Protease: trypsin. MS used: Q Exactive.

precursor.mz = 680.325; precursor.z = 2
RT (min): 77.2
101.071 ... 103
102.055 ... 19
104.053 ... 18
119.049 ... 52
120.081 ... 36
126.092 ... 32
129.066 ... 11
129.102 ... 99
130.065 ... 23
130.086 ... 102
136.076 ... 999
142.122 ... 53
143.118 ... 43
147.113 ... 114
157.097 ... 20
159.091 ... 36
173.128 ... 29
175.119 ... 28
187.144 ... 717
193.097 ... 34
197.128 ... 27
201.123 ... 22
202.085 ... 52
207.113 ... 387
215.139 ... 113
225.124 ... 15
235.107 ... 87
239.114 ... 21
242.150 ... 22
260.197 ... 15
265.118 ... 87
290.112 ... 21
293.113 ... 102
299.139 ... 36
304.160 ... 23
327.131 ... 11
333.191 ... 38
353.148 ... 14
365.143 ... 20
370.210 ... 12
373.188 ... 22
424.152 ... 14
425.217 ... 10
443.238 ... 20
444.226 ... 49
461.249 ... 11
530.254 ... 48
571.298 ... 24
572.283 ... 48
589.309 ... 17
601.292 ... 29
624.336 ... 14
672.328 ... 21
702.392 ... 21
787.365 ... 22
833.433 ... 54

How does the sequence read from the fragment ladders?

For the precursor at m/z 680.325 in charge state 2+, the neutral mass is 1358.635 Da.

Here is the y series, read from the C-terminus and starting from water plus a proton (19.018):
y1 147.113: +128.095 = K
y2 333.191: +186.078 = W
y3 461.249: +128.058 = Q
y4 589.309: +128.060 = Q
y5 702.392: +113.083 = L/I
y6 833.433: +131.041 = M
Beyond the last y ion, up to the whole peptide (MH+): 526.21 = an open gap

These singly charged ions give only part of the sequence: [gap 526.21]MLQQWK. Mass does not tell L from I, so L stands for either.

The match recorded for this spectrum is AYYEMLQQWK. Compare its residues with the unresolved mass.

526.21: AYYE, 526.206 by calculation
Whole peptide: calculated 1358.633 Da, measured 1358.635.

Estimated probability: 0.99
Ions assigned:
imm. Y: 136.076
a2: 207.113
y1: 147.113
imm. Q: 101.071
y1-NH3: 130.086
YE internal: 293.113
y1-H2O: 129.102
b2: 235.107
YE-CO internal: 265.118
y6: 833.433
y3-NH3: 444.226
y4-NH3: 572.283
y2: 333.191
YY-CO internal: 299.139
imm. W: 159.091
y4-H2O: 571.298
MLQ internal: 373.188
LQ internal: 242.150
y5: 702.392
y3-H2O: 443.238
imm. E: 102.055
imm. M: 104.053
y4: 589.309
YEM internal: 424.152
LQQ internal: 370.210
y3: 461.249
YY internal: 327.131